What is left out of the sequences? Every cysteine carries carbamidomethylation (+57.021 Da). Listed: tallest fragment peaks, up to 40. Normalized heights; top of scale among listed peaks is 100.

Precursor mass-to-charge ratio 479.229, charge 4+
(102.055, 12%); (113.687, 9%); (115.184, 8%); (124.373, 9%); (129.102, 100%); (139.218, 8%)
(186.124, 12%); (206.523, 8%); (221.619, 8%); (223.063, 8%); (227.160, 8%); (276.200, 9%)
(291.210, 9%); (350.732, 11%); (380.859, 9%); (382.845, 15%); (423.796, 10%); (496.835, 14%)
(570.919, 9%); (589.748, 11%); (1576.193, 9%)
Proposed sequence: unassigned

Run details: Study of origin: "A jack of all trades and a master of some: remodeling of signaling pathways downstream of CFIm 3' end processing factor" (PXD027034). Species: Homo sapiens. Sample details: material: cultured cells (cell line). What were the spectra measured on? Q Exactive HF.